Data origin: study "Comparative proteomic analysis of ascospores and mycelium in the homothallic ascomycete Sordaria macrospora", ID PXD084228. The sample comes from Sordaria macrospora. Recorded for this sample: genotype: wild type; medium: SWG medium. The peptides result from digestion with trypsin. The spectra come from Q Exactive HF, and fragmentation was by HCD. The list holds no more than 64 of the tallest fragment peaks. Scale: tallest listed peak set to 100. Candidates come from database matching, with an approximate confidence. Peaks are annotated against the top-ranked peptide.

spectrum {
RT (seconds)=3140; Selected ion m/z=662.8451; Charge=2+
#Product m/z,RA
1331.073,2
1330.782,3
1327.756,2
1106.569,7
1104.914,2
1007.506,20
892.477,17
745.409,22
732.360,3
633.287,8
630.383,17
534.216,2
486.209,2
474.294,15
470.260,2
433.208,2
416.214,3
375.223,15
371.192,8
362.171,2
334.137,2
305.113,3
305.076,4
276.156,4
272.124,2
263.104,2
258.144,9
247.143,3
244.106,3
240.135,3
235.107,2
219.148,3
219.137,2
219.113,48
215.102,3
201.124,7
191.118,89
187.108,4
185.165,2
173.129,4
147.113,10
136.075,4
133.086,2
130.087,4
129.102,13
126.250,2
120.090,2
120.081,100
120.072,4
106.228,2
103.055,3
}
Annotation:
147.113  y1 +K
276.156  y2 +E
375.223  y3 +V
474.294  y4 +V
630.383  y6 +GV
745.409  y7 +N(deam)
892.477  y8 +F
1007.506  y9 +D
1106.569  y10 +V
219.113  b2 +AF
433.208  b4 +VD
129.102  y1-H2O
130.087  y1-NH3
258.144  y2-H2O
191.118  a2
187.108  internal VD-CO
215.102  internal VD
219.148  internal FV-CO
235.107  internal DF-CO
247.143  internal FV
263.104  internal DF
272.124  internal N(deam)GV
362.171  internal FVD
371.192  internal N(deam)GVV
120.081  immonium F
Matches: {"AFVDFN(deam)GVVVEK": "very high, 99%"}
Modified residues: deamidation on N6
Elemental formula: C62H93N13O19
Theoretical neutral mass: 1323.6711 Da
Mass error: +3.5 ppm
Explained intensity: 84%
Bond coverage: 9 of 11
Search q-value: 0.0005
Source protein: Trehalase (SMACR_04377, A0A8S8ZK28)
Residues: 655-666
Order not shown by the fragments: A1-F2, G7-V8